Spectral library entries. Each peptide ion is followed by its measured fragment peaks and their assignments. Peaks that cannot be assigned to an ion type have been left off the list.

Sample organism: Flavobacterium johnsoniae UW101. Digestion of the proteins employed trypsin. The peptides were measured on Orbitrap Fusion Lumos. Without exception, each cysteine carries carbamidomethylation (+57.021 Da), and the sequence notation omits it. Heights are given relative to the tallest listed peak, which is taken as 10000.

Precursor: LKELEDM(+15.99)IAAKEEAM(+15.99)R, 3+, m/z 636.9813
mz:175.1180 rel:3625 assignment:y1
mz:242.1853 rel:5045 assignment:b2
mz:371.2278 rel:3833 assignment:b3
mz:390.1920 rel:1660 assignment:y6++
mz:522.2313 rel:2000 assignment:y4
mz:587.2754 rel:4307 assignment:y5-CH4SO
mz:651.2737 rel:4719 assignment:y5
mz:715.3688 rel:4421 assignment:y6-CH4SO
mz:737.8604 rel:5273 assignment:y13-CH4SO++
mz:738.3586 rel:5334 assignment:y13-CH4SO++ isotope
mz:769.8607 rel:2229 assignment:y13++
mz:779.3684 rel:4055 assignment:y6
mz:786.4060 rel:8403 assignment:y7-CH4SO
mz:802.3817 rel:10000 assignment:y14-CH4SO++
mz:834.3815 rel:6557 assignment:y14++
mz:850.4039 rel:5277 assignment:y7
mz:875.4135 rel:1856 assignment:b7
mz:970.5245 rel:2626 assignment:y9-CH4SO
mz:1034.5247 rel:2883 assignment:y9
mz:1232.5853 rel:1455 assignment:y11-CH4SO
ID confidence: 99%

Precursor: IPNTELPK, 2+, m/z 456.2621
mz:102.0541 rel:463 assignment:immonium E
mz:129.1012 rel:5649 assignment:y1-H2O
mz:130.0852 rel:1243 assignment:y1-NH3
mz:147.1118 rel:1897 assignment:y1
mz:183.1480 rel:613 assignment:a2
mz:184.1068 rel:538 assignment:internal PN-CO
mz:212.1016 rel:1746 assignment:internal PN
mz:216.0966 rel:1025 assignment:internal NT
mz:226.1538 rel:701 assignment:y2-H2O
mz:244.1643 rel:4893 assignment:y2
mz:313.1501 rel:960 assignment:internal PNT
mz:325.1853 rel:548 assignment:b3
mz:357.2471 rel:1006 assignment:y3
mz:390.7143 rel:663 assignment:y7-H2O++
mz:391.2062 rel:1625 assignment:y7-NH3++
mz:399.7195 rel:10000 assignment:y7++
mz:442.1907 rel:2072 assignment:internal PNTE
mz:527.2810 rel:630 assignment:a5
mz:537.2632 rel:754 assignment:b5-H2O
mz:555.2738 rel:2443 assignment:b5
mz:587.3369 rel:1432 assignment:y5
mz:684.3555 rel:521 assignment:y6-NH3
mz:701.3784 rel:4338 assignment:y6
mz:798.4312 rel:3882 assignment:y7
ID confidence: 99%